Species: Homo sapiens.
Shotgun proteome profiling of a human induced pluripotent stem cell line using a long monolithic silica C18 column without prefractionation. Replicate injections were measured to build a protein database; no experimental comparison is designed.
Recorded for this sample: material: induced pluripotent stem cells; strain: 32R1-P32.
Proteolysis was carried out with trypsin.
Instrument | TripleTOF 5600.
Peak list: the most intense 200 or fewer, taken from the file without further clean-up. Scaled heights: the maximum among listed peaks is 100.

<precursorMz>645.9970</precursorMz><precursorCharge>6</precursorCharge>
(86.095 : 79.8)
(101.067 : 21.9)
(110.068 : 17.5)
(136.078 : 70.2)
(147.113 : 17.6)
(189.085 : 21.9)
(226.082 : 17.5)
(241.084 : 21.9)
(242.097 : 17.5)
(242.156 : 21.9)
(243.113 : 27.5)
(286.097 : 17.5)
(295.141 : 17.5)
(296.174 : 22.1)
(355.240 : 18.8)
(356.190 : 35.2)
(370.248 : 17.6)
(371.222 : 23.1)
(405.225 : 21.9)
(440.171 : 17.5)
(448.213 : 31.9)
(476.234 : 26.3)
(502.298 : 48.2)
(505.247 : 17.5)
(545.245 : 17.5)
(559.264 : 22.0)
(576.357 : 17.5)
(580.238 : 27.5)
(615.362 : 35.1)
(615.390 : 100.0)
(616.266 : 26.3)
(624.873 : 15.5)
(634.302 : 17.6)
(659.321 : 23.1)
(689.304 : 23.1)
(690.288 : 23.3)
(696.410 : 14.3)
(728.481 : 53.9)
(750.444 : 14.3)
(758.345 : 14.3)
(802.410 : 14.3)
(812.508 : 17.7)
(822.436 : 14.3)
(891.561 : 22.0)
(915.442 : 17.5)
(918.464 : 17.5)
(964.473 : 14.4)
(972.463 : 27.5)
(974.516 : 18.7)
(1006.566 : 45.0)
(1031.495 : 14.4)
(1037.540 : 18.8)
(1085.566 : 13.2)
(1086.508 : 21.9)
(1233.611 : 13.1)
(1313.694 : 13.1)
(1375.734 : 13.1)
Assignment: DTSPGSAYQEGGGLYALGLIHANHGGDIIDYLLNQLK
Estimated probability: 60%
Measured neutral mass: 3869.938 Da
Peak labels: 147.113 [y1]; 502.298 [y4]; 615.390 [y5]; 728.481 [y6]; 1006.566 [y8]; 616.266 [b7]; 370.248 [y3-H2O]; 371.222 [y3-NH3]; 440.171 [b5-H2O]; 189.085 [a2]; 355.240 [ALGL internal]; 86.095 [imm L/I]; 136.078 [imm Y]